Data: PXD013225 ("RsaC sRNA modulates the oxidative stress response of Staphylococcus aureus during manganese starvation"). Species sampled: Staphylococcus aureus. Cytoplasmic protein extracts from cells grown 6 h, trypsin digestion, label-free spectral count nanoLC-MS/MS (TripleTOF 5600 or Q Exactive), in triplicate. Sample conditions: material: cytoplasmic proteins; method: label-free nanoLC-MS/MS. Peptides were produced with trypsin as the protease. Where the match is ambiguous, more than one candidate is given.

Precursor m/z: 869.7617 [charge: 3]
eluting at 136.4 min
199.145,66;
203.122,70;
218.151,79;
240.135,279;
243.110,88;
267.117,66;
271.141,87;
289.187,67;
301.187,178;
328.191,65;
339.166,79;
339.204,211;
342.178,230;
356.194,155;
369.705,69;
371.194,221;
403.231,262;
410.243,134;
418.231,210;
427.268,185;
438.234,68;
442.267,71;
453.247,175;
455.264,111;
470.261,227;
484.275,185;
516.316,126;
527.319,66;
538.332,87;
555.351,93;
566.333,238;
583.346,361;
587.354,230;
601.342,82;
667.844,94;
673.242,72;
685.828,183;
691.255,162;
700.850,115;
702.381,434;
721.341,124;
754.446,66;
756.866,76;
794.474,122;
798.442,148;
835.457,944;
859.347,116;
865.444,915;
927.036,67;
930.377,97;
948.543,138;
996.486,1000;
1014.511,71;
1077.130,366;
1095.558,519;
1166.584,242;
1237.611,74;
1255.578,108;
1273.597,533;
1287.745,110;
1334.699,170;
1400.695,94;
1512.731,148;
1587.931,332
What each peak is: y2 218.151; internal PAA 240.135; y3 289.187; internal PAAV 339.204; b4 371.194; y4 403.231; a5 442.267; b5 470.261; y5 516.316; a6 555.351; b6 583.346; y6 587.354; y13^2 667.844; y7 702.381; b8 798.442; y8 865.444; y9 996.486; b10 1014.511; y10 1095.558; y11 1166.584; b13-H2O 1255.578; b13 1273.597; b16 1512.731
Peptide candidates:
* VGVDVISQSEGSDPAAVMYDAINAAK (very high)
Theoretical neutral mass: 2606.2534 Da | Error: +3.8 ppm | Share of listed intensity explained: 51% | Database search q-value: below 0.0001 | Precursor neutral mass: 2606.263 Da | Order not shown by the fragments: V1-D4, S7-Q8, S9-E10, G11-D13, P14-A15, A25-K26
Probably mixed in: VGNALPLQNIPVGTVVHNIELKPGK (3+, m/z 869.84): b3 271.141; y3 301.187; b4 342.178; b5 455.264; y15 1587.931